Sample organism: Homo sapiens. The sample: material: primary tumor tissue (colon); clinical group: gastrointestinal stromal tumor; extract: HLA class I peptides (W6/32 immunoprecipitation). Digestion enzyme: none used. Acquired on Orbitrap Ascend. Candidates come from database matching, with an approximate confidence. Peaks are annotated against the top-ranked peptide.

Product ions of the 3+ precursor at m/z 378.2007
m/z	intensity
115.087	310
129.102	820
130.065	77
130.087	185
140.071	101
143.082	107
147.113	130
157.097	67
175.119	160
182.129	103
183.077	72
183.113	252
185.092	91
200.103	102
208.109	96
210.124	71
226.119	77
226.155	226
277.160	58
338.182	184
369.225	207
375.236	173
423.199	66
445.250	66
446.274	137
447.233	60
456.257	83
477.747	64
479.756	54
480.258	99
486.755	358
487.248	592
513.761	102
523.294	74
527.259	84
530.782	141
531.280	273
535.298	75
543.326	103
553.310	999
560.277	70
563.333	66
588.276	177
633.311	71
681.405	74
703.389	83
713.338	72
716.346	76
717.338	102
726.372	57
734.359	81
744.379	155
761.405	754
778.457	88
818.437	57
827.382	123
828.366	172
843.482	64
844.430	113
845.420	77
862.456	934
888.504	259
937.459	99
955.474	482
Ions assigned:
- 147.113: y1 +K
- 447.233: y3 +WN
- 761.405: y6 +GTR
- 862.456: y7 +T
- 531.280: y9^2 +AQ
- 143.082: b2 +AA
- 129.102: y1-H2O
- 130.087: y1-NH3
- 744.379: y6-NH3
- 845.420: y7-NH3
- 486.755: y8-H2O^2
- 487.248: y8-NH3^2
- 115.087: a2
Best match: AAQTGTRWNK (99%)
Mods: none; Precursor mass error: +1.6 ppm; Intensity explained: 42%; Backbone bonds with an ion: 6 of 9; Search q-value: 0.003; Taxon: Homo sapiens; Neutral mass: 1131.580 Da
Likely also present: ATDRGSPALSR (3+, m/z 377.54): y1 175.119, y3 375.236, y4 446.274, y5 543.326, b6 588.276, y8 843.482